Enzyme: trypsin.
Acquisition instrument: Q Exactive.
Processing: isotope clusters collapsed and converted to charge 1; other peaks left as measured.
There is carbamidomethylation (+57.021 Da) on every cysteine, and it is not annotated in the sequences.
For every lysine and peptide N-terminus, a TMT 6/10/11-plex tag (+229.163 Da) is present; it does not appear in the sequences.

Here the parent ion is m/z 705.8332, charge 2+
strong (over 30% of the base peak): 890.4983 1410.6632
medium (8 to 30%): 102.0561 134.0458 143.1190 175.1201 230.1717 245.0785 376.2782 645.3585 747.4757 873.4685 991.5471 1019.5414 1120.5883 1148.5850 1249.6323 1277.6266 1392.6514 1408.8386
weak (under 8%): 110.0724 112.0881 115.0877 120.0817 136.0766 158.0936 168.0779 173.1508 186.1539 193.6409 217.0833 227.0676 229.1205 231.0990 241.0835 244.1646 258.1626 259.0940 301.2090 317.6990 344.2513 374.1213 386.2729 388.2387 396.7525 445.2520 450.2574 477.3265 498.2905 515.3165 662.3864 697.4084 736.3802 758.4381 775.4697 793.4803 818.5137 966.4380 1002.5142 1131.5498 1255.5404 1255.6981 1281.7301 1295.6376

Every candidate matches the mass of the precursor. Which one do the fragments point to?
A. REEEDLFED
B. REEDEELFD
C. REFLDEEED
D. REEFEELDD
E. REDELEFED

Answer C: REFLDEEED.

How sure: almost certain
Marked peaks: y1 +D = 134.0458, b1 +R = 386.2729, b2 +E = 515.3165, b3 +F = 662.3864, b4 +L = 775.4697, b4++ = 388.2387, b5 +D = 890.4983, b6 +E = 1019.5414, b7 +E = 1148.5850, b8 +E = 1277.6266, y2-H2O = 245.0785, y3-H2O = 374.1213, b2-NH3 = 498.2905, b3-NH3 = 645.3585, b4-NH3 = 758.4381, b5-NH3 = 873.4685, b6-NH3 = 1002.5142, b7-NH3 = 1131.5498, a4 = 747.4757, a6 = 991.5471, a7 = 1120.5883, a8 = 1249.6323, parent = 1410.6632, int. LD = 229.1205, int. EE-CO = 231.0990, int. EE-H2O = 241.0835, int. EE = 259.0940, immonium E = 102.0561, immonium R-NH3 = 112.0881, immonium F = 120.0817, whole tag = 230.1717